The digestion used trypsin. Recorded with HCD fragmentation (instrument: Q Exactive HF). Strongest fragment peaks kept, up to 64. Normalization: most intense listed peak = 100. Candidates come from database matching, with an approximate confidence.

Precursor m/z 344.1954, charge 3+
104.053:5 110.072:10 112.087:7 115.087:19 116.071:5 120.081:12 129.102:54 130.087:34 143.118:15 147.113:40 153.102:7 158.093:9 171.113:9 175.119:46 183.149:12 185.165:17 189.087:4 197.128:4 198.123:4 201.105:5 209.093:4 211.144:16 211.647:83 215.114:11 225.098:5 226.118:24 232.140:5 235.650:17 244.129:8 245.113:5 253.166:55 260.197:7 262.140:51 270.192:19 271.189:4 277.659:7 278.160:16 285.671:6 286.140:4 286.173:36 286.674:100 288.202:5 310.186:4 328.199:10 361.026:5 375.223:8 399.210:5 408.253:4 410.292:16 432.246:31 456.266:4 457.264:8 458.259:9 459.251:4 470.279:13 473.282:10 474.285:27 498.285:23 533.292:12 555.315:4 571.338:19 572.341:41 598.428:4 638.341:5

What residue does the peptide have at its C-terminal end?
Lysine, i.e. K.

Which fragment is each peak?
y1 +K = 147.113 | y2 +D = 262.140 | y3 +L = 375.223 | y4 +G = 432.246 | y5 +T = 533.292 | y8²⁺ +RPM = 459.251 | b2 +LR = 270.192 | b4 +PM = 498.285 | y1-H2O = 129.102 | y1-NH3 = 130.087 | y2-H2O = 244.129 | y2-NH3 = 245.113 | b2-NH3 = 253.166 | b3-H2O²⁺ = 175.119 | b6-H2O = 638.341 | GLD internal = 286.140 | imm. M = 104.053 | imm. R-NH3 = 112.087

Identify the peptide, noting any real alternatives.
LRPMTGLDK
Match probability: 99%

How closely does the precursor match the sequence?
Theoretical m/z 344.1953; mass error +0.3 ppm.

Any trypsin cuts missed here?
No missed sites.

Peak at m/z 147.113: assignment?
The peak at m/z 147.113 belongs to y1, i.e. the last residue (K), charge 1+.